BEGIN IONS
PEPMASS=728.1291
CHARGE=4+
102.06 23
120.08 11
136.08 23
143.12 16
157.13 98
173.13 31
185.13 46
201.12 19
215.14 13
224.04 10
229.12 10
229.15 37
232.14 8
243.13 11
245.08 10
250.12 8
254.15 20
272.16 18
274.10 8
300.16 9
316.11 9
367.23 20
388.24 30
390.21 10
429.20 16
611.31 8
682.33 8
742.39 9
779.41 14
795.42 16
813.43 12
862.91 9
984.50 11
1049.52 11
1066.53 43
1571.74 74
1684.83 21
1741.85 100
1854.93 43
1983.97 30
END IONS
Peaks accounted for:
| m/z | ion |
|---|---|
| 232.14 | y2 +GR |
| 388.24 | y3 +R |
| 390.21 | y6^2+ +LYD |
| 1066.53 | y9 +TAD |
| 1571.74 | y13 |
| 1684.83 | y14 +I |
| 1741.85 | y15 +G |
| 1854.93 | y16 +L |
| 1983.97 | y17 +E |
| 185.13 | b2 +AL |
| 272.16 | b3 +S |
| 742.39 | b7 |
| 813.43 | b8 +A |
| 243.13 | y4-H2O^2+ |
| 862.91 | y15-NH3^2+ |
| 254.15 | b3-H2O |
| 367.23 | b4-H2O |
| 795.42 | b8-H2O |
| 157.13 | a2 |
| 173.13 | internal-LS-CO |
| 201.12 | internal-LS |
| 229.12 | internal-LD |
| 245.08 | internal-DE |
| 316.11 | internal-DEA |
| 429.20 | internal-LDEA |
| 102.06 | imm(E) |
| 136.08 | imm(Y) |
Peptide call: ALSILDEAIELGINYLDTADLYDRGR
Est. probability: 0.99
Elemental formula: C128H205N33O44; Calculated mass: 2908.4818 Da; Mass error: +1.9 ppm; Intensity explained: 82%; Bond coverage: 13 of 25; Protein match: Uncharacterized oxidoreductase YqkF (yqkF, P54569); Species: Bacillus subtilis; Measured neutral mass: 2908.487 Da

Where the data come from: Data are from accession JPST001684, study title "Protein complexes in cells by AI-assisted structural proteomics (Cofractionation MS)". The sample under study is from Bacillus subtilis subsp. subtilis str. 168. Sample details: strain: 168. Digestion protease: trypsin. Instrument of acquisition: Q Exactive.